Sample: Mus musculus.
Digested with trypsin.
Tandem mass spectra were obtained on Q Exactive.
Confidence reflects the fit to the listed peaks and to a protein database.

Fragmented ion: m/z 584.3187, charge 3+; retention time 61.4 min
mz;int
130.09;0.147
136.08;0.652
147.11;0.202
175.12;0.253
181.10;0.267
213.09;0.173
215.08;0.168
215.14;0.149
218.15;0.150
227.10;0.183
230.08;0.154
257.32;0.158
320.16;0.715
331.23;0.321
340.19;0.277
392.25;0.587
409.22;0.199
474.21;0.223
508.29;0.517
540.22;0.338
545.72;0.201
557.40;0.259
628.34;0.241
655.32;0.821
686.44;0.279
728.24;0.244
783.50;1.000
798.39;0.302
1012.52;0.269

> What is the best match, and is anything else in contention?
ASIHVM[Oxidation]PDTPEILLAK
Est. probability: 0.99
Not ruled out: none found

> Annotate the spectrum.
m/z 783.50: y7
m/z 655.32: b6
m/z 392.25: y7^2+
m/z 508.29: b5
m/z 331.23: y3
m/z 686.44: y6
m/z 340.19: int. PEI
m/z 557.40: y5
m/z 147.11: y1
m/z 409.22: b4
m/z 227.10: int. PE
m/z 213.09: int. PD
m/z 218.15: y2
m/z 130.09: y1-NH3

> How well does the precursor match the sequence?
The error is +0.4 ppm relative to the theoretical m/z of 584.3184.

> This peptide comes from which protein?
Nebulin (Neb, A0A571BF58), residues 3942 to 3957.

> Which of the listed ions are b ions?
b4, b5 and b6.

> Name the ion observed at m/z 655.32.
It is b6 at m/z 655.32: the first 6 residues (ASIHVM), charge 1+.